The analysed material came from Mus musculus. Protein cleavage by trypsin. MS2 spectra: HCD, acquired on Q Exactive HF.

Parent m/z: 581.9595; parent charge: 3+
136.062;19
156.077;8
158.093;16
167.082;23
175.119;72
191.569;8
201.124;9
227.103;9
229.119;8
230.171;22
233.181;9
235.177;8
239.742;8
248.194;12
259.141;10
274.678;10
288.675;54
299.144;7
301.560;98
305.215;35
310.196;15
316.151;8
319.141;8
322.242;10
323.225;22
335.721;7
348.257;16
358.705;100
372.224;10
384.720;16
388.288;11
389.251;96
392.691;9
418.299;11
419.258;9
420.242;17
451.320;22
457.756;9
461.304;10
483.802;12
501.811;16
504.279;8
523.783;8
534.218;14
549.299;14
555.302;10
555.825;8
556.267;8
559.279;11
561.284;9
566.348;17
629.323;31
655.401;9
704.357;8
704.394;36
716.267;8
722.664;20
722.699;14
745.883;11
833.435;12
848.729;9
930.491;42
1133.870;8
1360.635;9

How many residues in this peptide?
The peptide has 12 residues.

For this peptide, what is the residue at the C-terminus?
R, arginine.

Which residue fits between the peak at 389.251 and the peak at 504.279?
The separation is 115.028, consistent with aspartate (D) at residue mass 115.027.

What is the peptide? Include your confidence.
[TMTpro]-DRAS[Phospho]PESLDLTR [very high, 99%]

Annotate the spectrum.
y(1)-NH3 = 158.093, y(1) = 175.119, internal SL = 201.124, internal PE = 227.103, internal LD = 229.119, y(2)-NH3 = 259.141, b(2)++ = 288.675, tag ion = 305.215, internal SLD = 316.151, b(4)-H3PO4++ = 358.705, y(3)-NH3 = 372.224, y(3) = 389.251, b(1) = 420.242, y(4) = 504.279, parent-H3PO4+++ = 549.299, b(9)-H3PO4++ = 629.323, y(6) = 704.394, y(7) = 833.435, y(8) = 930.491

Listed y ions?
y1, y3, y4, y6, y7 and y8.

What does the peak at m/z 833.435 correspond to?
The identity of the m/z 833.435 peak is y(7): the last 7 residues (ESLDLTR), charge 1+.

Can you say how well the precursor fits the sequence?
Compared with the calculated m/z (581.9581), the error amounts to +2.4 ppm.